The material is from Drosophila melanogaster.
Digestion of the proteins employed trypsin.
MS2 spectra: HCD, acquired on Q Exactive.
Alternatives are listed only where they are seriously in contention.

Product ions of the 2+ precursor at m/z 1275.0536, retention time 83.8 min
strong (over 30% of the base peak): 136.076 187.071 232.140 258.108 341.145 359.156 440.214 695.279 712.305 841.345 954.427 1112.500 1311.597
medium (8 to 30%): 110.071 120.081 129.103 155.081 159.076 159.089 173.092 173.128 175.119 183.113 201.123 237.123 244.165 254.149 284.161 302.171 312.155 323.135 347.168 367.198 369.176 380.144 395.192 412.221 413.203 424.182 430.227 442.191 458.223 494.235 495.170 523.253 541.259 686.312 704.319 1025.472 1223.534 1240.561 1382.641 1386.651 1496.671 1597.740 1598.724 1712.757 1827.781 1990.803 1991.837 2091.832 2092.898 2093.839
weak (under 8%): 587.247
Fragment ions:
175.12  y1 +R
232.14  y2 +G
347.17  y3 +D
494.24  y4 +F
712.31  y5 +W(+31.99)
841.35  y6 +E
954.43  y7 +I
1025.47  y8 +A
1112.50  y9 +S
1240.56  y10 +Q
1311.60  y11 +A
1382.64  y12 +A
1496.67  y13 +N
1597.74  y14 +T
1712.76  y15 +D
1827.78  y16 +D
187.07  b2 +GE
258.11  b3 +A
359.16  b4 +T
458.22  b5 +V
695.28  y5-17
1223.53  y10-17
341.15  b4-18
440.21  b5-18
541.26  b6-18
704.32  b7-18
159.08  a2
430.23  a5
155.08  int. AT-18
173.09  int. AT
173.13  int. TV-28
183.11  int. TV-18
201.12  int. TV
284.16  int. TVT-18
302.17  int. TVT
380.14  int. TYD
495.17  int. TYDD
120.08  F immonium
136.08  Y immonium
159.09  W immonium
Potential peptides:
* GEATVTYDDTNAAQSAIEW(+31.99)FDGR 90%
Modified residues: dioxidation on W19 | Chemical formula: C108H157N29O43 | Monoisotopic mass: 2548.0990 Da | Precursor mass error: -2.5 ppm | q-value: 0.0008 | Observed mass: 2548.093 Da